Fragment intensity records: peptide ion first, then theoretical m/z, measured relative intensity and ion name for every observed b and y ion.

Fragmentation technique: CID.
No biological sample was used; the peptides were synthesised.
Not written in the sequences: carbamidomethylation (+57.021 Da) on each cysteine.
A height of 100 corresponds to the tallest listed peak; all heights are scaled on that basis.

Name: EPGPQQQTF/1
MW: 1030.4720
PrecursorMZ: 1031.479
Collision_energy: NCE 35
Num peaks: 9
509.235 5 b5
523.251 15 y4
637.294 6 b6
651.310 2 y5
748.362 39 y6
765.353 26 b7
805.384 100 y7
866.400 19 b8
902.437 11 y8

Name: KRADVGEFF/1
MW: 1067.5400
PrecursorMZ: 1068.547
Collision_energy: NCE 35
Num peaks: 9
356.240 3 b3
471.267 71 b4
570.336 18 b5
627.357 12 b6
713.314 1 y6
756.400 100 b7
784.351 1 y7
903.468 48 b8
940.452 33 y8

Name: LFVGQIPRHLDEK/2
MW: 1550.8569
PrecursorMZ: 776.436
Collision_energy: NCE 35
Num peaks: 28
261.160 11 b2
276.155 14 y2
360.228 4 b3
391.182 9 y3
504.266 7 y4
524.806 4 b9²⁺
545.308 12 b5
568.315 4 y9²⁺
581.348 4 b10²⁺
596.825 9 y10²⁺
638.862 25 b11²⁺
641.325 19 y5
646.359 44 y11²⁺
658.392 12 b6
703.383 42 b12²⁺
719.894 18 y12²⁺
755.445 5 b7
797.426 5 y6
894.479 100 y7
911.546 12 b8
1007.563 21 y8
1048.605 11 b9
1135.622 4 y9
1161.689 21 b10
1192.643 35 y10
1276.716 63 b11
1291.712 9 y11
1405.759 5 b12

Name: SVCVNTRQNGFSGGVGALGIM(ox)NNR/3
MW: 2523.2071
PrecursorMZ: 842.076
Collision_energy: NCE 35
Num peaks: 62
275.624 2 y4²⁺
289.162 2 y2
332.166 2 y5²⁺
347.138 2 b3
360.677 2 y6²⁺
403.205 7 y3
409.203 2 b7²⁺
417.219 4 y7²⁺
446.207 4 b4
452.737 2 y8²⁺
473.232 2 b8²⁺
481.248 6 y9²⁺
530.254 2 b9²⁺
530.782 4 y10²⁺
550.240 24 y4
558.764 2 b10²⁺
559.293 5 y11²⁺
560.250 2 b5
587.803 7 y12²⁺
631.320 16 y13²⁺
632.299 8 b11²⁺
661.297 9 b6
663.324 23 y5
675.815 11 b12²⁺
704.854 13 y14²⁺
720.346 100 y6
733.364 22 y15²⁺
782.370 45 b15²⁺
790.386 6 y16²⁺
810.881 43 b16²⁺
817.398 20 b7
833.430 57 y7
846.400 2 b17²⁺
854.415 3 y17²⁺
902.942 62 b18²⁺
904.467 23 y8
931.452 25 b19²⁺
932.466 10 y18²⁺
945.457 12 b8
961.488 72 y9
982.990 5 y19²⁺
987.994 16 b20²⁺
1040.011 14 y20²⁺
1059.500 11 b9
1060.557 9 y10
1061.512 11 b21²⁺
1089.545 8 y21²⁺
1116.521 5 b10
1117.578 7 y11
1118.534 8 b22²⁺
1169.561 14 y22²⁺
1174.600 9 y12
1175.555 9 b23²⁺
1219.095 3 y23²⁺
1261.632 4 y13
1263.590 6 b11
1350.622 3 b12
1407.643 2 b13
1408.700 3 y14
1464.665 2 b14
1563.733 2 b15
1691.792 2 b17

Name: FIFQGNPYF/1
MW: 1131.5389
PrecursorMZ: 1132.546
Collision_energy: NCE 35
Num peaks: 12
329.150 3 y2
408.228 3 b3
426.202 26 y3
536.287 13 b4
540.245 12 y4
593.308 9 b5
597.267 10 y5
707.351 100 b6
725.325 24 y6
804.404 9 b7
872.394 100 y7
967.467 79 b8

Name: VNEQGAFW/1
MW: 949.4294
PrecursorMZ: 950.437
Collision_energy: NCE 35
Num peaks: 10
343.161 3 b3
352.166 3 y2
471.220 11 b4
480.224 2 y4
528.241 5 b5
599.278 36 b6
608.283 17 y5
737.325 16 y6
746.347 100 b7
851.368 2 y7

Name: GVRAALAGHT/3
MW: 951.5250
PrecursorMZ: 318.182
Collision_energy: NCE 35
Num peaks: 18
120.066 4 y1
129.066 4 y2²⁺
157.097 3 b2
193.095 28 y4²⁺
228.140 19 b5²⁺
249.637 31 y5²⁺
257.124 3 y2
284.682 100 b6²⁺
313.198 2 b3
348.711 1 b8²⁺
384.235 6 b4
385.183 96 y4
398.725 24 y8²⁺
417.241 5 b9²⁺
455.272 25 b5
498.267 15 y5
568.357 14 b6
569.304 5 y6

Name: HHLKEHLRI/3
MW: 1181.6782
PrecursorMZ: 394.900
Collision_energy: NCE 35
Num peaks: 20
132.102 3 y1
138.066 2 b2²⁺
194.608 1 b3²⁺
258.656 17 b4²⁺
269.677 22 y4²⁺
275.125 20 b2
288.203 12 y2
323.177 15 b5²⁺
334.198 5 y5²⁺
388.209 9 b3
398.245 1 y6²⁺
401.287 14 y3
454.787 47 y7²⁺
516.304 6 b4
523.317 100 y8²⁺
526.299 30 b8²⁺
538.346 13 y4
645.347 2 b5
667.389 9 y5
795.484 5 y6

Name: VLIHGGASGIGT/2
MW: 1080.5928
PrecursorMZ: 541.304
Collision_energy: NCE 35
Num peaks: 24
177.087 12 y2
213.160 4 b2
290.171 2 y3
326.244 2 b3
347.193 3 y4
396.722 10 b9²⁺
434.225 6 y5
435.227 3 y10²⁺
453.264 30 b10²⁺
463.303 8 b4
481.775 51 b11²⁺
491.769 3 y11²⁺
505.262 4 y6
520.324 4 b5
562.283 1 y7
577.346 2 b6
619.305 4 y8
648.383 13 b7
735.415 11 b8
756.363 5 y9
792.436 21 b9
869.448 10 y10
905.520 100 b10
962.542 14 b11

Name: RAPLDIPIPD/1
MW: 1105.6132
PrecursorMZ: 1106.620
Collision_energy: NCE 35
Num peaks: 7
438.282 3 b4
553.309 100 b5
554.318 1 y5
666.393 14 b6
876.530 9 b8
879.482 2 y8
973.583 5 b9

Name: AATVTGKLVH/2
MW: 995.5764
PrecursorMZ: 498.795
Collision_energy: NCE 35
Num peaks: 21
156.077 41 y1
244.129 9 b3
255.145 5 y2
315.184 18 b7²⁺
327.700 7 y6²⁺
343.198 59 b4
368.229 9 y3
371.727 5 b8²⁺
377.235 11 y7²⁺
421.261 9 b9²⁺
427.758 73 y8²⁺
444.245 5 b5
463.277 100 y9²⁺
553.346 43 y5
629.362 5 b7
654.393 61 y6
742.446 7 b8
753.462 25 y7
841.514 45 b9
854.509 9 y8
925.547 2 y9

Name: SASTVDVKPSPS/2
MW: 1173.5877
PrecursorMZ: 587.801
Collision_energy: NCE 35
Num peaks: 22
203.103 12 y2
246.108 2 b3
347.156 4 b4
387.187 19 y4
414.727 3 y8²⁺
443.237 2 b9²⁺
446.225 17 b5
465.251 3 y9²⁺
486.753 3 b10²⁺
508.767 35 y10²⁺
515.282 49 y5
535.280 22 b11²⁺
544.285 7 y11²⁺
561.251 16 b6
614.351 20 y6
660.320 20 b7
729.378 100 y7
788.415 14 b8
828.446 25 y8
929.494 7 y9
972.500 14 b10
1016.526 9 y10